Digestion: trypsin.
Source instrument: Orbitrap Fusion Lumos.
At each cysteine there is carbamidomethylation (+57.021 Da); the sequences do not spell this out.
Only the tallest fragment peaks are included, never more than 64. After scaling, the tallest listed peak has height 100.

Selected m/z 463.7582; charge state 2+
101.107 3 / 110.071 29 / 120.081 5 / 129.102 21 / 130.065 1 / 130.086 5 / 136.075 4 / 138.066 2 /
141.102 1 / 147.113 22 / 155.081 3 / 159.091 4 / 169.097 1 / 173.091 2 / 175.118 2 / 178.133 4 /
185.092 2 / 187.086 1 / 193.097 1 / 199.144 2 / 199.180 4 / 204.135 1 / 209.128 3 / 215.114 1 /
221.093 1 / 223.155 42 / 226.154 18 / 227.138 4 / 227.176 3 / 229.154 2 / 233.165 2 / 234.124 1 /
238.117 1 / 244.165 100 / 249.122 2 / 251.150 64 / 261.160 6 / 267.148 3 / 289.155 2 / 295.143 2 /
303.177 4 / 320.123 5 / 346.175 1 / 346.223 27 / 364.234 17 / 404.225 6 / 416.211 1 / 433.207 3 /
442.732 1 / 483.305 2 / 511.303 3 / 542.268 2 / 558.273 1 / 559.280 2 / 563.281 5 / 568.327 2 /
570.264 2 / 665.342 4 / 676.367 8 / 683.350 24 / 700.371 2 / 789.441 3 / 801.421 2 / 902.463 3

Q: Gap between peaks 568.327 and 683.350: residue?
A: Observed 115.023, residue mass 115.027, matched to aspartate (D).

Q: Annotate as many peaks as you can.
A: 147.113 y1, 244.165 y2, 416.211 y4, 563.281 y5, 676.367 y6, 789.441 y7, 251.150 b2, 364.234 b3, 511.303 b4, 568.327 b5, 683.350 b6, 129.102 y1-H2O, 130.086 y1-NH3, 226.154 y2-H2O, 227.138 y2-NH3, 346.223 b3-H2O, 665.342 b6-H2O, 223.155 a2, 483.305 a4, 199.180 internal LI-CO, 227.176 internal LI, 233.165 internal IF-CO, 261.160 internal IF, 320.123 internal FGD, 433.207 internal IFGD, 101.107 immonium K, 110.071 immonium H, 120.081 immonium F

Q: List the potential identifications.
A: HLIFGDPK - 99%

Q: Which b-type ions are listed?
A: b2, b3, b4, b5 and b6.